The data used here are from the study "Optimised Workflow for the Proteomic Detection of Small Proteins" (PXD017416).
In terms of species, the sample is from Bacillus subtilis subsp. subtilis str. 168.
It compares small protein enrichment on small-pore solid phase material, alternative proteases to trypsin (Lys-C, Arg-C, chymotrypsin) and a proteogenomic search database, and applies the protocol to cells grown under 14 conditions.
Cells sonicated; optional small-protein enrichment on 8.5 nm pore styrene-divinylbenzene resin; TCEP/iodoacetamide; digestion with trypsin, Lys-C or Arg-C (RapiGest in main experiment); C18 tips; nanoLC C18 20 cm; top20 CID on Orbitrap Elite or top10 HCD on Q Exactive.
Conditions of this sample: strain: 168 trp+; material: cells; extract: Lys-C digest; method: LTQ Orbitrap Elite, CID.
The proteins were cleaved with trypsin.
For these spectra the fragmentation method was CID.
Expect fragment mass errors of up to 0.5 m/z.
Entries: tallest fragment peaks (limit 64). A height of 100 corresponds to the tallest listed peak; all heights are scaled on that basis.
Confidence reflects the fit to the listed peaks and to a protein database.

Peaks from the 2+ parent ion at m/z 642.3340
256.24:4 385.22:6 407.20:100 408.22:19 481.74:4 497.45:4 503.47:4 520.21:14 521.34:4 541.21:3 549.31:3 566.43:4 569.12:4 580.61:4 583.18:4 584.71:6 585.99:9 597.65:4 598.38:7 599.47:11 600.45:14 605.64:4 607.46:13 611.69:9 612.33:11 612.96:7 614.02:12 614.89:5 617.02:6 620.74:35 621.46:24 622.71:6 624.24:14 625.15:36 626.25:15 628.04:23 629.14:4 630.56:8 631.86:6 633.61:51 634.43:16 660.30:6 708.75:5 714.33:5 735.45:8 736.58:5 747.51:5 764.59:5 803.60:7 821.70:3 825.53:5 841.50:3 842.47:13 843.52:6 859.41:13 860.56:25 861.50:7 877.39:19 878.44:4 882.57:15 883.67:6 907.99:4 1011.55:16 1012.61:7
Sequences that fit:
1) [Carbamyl]-KTEFQSIPYK	45%
2) K[Carbamyl]TEFQSIPYK	45%
These differ only in where the modification sits.
Neutral mass: 1282.653 Da
Interpreted peaks (best match):
407.20 y3+
633.61 parent-H2O++
860.56 b7-NH3+
877.39 b7+
408.22 y3+ isotope
1011.55 y8+
882.57 y7+
520.21 y4+
607.46 y5+
859.41 b7-H2O+
735.45 y6+
861.50 b7-NH3+ isotope
1012.61 y8+ isotope
883.67 y7+ isotope
660.30 b5-NH3+
385.22 b3-NH3+
747.51 b6-NH3+
256.24 b2-NH3+
878.44 b7+ isotope
549.31 b4+